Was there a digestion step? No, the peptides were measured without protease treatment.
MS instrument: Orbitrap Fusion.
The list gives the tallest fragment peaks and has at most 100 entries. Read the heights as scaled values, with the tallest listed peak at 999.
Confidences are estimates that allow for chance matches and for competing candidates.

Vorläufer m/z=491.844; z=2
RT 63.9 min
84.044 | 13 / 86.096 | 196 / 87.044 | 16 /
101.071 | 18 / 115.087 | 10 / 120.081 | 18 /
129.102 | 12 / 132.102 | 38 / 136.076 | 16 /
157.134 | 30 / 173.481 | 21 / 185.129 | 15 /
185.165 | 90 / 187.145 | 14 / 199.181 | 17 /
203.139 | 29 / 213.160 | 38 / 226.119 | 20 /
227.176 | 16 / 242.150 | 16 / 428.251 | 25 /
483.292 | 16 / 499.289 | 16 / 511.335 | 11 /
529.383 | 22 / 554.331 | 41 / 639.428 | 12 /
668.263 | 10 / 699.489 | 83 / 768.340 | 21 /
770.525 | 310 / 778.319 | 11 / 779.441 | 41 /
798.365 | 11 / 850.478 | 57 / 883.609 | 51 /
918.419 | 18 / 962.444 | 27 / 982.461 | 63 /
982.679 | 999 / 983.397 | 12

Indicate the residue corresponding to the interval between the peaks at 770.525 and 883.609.
Spacing 113.084 -> leucine or isoleucine (L/I), residue mass 113.084.

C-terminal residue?
It is leucine or isoleucine (L/I).

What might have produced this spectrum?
{"VLAGLIRKL": "99%"}

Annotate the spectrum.
* 132.10 = y(1)
* 529.38 = y(4)
* 699.49 = y(6)
* 770.53 = y(7)
* 883.61 = y(8)
* 213.16 = b(2)
* 185.17 = a(2)
* 982.68 = prec
* 242.15 = internal-LAG
* 86.10 = Imm-L/I

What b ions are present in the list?
b2.

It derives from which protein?
Rotatin (RTTN, Q86VV8), residues 2 to 10.